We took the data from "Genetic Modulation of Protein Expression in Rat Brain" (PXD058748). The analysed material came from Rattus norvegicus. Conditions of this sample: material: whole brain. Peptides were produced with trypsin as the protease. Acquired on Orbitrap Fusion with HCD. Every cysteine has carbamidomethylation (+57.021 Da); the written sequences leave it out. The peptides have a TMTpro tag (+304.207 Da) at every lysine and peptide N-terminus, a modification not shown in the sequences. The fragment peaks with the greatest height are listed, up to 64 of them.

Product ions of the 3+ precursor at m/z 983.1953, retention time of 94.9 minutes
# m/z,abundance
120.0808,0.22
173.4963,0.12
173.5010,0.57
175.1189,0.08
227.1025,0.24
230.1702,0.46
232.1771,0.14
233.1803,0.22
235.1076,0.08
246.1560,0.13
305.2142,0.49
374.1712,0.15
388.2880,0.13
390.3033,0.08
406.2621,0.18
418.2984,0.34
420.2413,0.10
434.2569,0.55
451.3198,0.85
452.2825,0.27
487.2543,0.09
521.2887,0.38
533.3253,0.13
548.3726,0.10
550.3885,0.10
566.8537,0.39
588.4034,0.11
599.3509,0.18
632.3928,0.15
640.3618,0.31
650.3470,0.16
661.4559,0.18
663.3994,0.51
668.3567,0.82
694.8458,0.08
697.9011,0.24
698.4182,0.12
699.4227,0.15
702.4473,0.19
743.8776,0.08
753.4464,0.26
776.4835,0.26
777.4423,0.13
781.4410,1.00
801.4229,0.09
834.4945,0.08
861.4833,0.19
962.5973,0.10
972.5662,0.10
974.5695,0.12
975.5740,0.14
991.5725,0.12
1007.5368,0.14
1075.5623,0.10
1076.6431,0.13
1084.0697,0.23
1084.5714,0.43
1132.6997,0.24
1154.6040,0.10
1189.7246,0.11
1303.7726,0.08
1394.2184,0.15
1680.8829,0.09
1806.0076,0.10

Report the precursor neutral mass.
2946.564 Da, where the mass equals 3 times (m/z − 1.00728).

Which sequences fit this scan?
  ESFLPEFINGDFDSIRPEVK 99%

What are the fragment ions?
y(1) at 451.3198, y(2) at 550.3885, y(4) at 776.4835, y(7) at 1132.6997, y(7)^2+ at 566.8537, y(9)^2+ at 697.9011, y(12) at 1680.8829, y(16)^2+ at 1084.0697, b(1) at 434.2569, b(2) at 521.2887, b(3) at 668.3567, b(4) at 781.4410, b(6) at 1007.5368, b(7) at 1154.6040, y(16)-NH3^2+ at 1075.5623, b(3)-H2O at 650.3470, a(1) at 406.2621, a(3) at 640.3618, a(4) at 753.4464, PE internal at 227.1025, SF internal at 235.1076, PEF internal at 374.1712, FLPE internal at 487.2543, imm. F at 120.0808, whole tag at 305.2142, y(16)^2+ M+1 at 1084.5714